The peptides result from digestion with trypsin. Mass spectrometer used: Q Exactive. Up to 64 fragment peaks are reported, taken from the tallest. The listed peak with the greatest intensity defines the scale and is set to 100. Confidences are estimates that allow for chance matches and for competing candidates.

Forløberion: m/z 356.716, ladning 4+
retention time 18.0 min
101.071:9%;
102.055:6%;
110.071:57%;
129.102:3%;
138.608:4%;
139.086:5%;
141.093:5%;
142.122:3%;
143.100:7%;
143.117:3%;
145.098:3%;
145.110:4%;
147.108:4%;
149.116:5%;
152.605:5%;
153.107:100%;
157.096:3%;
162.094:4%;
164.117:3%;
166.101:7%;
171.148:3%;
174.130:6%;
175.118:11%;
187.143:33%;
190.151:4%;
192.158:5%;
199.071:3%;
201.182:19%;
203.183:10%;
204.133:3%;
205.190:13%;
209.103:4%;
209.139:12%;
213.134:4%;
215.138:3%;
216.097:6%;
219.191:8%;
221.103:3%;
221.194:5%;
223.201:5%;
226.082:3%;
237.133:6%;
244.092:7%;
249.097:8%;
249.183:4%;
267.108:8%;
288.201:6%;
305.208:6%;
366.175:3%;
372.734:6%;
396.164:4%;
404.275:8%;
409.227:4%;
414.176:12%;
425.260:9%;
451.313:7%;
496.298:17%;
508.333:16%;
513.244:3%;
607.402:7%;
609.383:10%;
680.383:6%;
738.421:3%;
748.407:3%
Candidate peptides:
  (+304.21)-VFEHVGK(+304.21)	98%
PTMs: an iTRAQ 8-plex tag on the N-terminus and an iTRAQ 8-plex tag on K7 | Formula: C52[13C]14H106N16[15N]2O16 | Theoretical neutral mass: 1422.8445 Da | Share of listed intensity explained: 22% | Backbone bonds with an ion: 5 of 6 | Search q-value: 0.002 | Protein: Catalase (cat, B9VJF7)
Matched peaks: y1 at 451.313; y2 at 508.333; y3 at 607.402; y4 2+ at 372.734; b1 at 404.275; b3 at 680.383; b4 2+ at 409.227; E immonium at 102.055; H immonium at 110.071; intact tag at 305.208